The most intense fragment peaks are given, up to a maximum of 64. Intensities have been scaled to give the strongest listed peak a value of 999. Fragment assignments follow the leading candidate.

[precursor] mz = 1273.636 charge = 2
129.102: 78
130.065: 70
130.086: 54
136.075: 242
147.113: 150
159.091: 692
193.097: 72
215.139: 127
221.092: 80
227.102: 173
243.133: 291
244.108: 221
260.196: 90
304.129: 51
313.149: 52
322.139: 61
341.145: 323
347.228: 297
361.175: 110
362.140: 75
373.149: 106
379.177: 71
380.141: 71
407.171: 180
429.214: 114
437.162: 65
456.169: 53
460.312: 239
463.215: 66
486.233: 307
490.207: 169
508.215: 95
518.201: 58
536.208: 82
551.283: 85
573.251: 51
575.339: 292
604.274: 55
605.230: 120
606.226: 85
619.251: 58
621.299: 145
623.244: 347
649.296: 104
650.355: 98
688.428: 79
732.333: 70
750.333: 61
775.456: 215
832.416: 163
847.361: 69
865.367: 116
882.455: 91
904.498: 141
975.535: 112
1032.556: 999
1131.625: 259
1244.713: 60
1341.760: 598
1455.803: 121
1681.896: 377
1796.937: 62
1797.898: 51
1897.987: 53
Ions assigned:
- y_1-H2O+, 129.102
- y_1-NH3+, 130.086
- Y immonium, 136.075
- y_1+, 147.113
- W immonium, 159.091
- int(GY-CO), 193.097
- a_2+, 215.139
- int(GY), 221.092
- int(PE), 227.102
- b_2+, 243.133
- int(WG), 244.108
- y_2+, 260.196
- int(GYT-H2O), 304.129
- int(GYT), 322.139
- int(PEN), 341.145
- y_3+, 347.228
- int(EWG), 373.149
- int(WGY), 407.171
- b_3+, 429.214
- int(GYTD), 437.162
- int(DPEN), 456.169
- y_4+, 460.312
- b_4+, 486.233
- int(WGYT), 508.215
- int(PENPL), 551.283
- y_5+, 575.339
- a_5+, 621.299
- b_5+, 649.296
- y_6+, 688.428
- b_6-H2O+, 732.333
- y_7+, 775.456
- b_7-H2O+, 847.361
- b_7+, 865.367
- y_8+, 904.498
- y_9+, 975.535
- y_10+, 1032.556
- y_11+, 1131.625
- y_12+, 1244.713
- y_13+, 1341.760
- y_14+, 1455.803
- y_16+, 1681.896
- y_17+, 1796.937
- y_18+, 1897.987
Rank 1: IEWGYTDPENPLVGAESIDLSLK (99%)
Modifications: none | Formula: C115H176N26O39 | Theoretical neutral mass: 2545.2588 Da | Explained intensity: 80% | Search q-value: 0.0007 | Protein: Uncharacterized protein (PCOR1329_LOCUS35078, A0ABN9T397) | Residues: 209-231 | Precursor neutral mass: 2545.257 Da

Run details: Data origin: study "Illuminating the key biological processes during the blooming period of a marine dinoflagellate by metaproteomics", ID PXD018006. Organism: Prorocentrum donghaiense. Experimental condition: material: cells (field phytoplankton); setting: coastal sea, dinoflagellate bloom area; extract: tryptic peptides, high-pH reversed-phase fraction. Protein cleavage by trypsin. The instrument in this experiment was Q Exactive HF; ions were fragmented by HCD.